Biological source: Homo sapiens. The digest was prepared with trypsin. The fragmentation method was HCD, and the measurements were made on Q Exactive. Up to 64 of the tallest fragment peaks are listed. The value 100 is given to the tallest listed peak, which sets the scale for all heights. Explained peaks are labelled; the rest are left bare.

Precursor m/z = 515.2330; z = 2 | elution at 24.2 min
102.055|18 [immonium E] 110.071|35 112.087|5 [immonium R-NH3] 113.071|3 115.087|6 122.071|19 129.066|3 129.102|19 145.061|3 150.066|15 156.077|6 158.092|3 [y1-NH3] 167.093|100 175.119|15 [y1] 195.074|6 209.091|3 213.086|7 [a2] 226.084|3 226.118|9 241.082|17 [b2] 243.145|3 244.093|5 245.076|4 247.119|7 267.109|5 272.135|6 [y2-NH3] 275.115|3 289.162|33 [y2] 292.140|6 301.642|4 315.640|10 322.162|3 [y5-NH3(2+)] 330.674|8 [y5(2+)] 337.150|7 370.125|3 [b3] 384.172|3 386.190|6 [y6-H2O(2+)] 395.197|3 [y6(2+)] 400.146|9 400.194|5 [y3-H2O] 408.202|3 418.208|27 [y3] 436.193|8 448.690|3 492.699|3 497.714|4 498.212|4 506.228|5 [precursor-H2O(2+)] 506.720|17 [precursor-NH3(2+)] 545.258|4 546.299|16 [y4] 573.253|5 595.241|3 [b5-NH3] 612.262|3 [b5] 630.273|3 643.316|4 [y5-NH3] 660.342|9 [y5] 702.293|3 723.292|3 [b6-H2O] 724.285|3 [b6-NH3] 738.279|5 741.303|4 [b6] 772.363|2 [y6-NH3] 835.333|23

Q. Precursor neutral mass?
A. 1028.451 Da, which is the difference m/z − 1.00728 multiplied by 2.

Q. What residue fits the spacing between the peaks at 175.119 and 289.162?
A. Between the peaks lies a gap of 114.043, matching asparagine (N), for which the residue mass is 114.043.

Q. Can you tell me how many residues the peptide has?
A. It has 8 residues.

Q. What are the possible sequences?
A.
#1 [Gln->pyro-Glu]-QEENKENR, high, 99%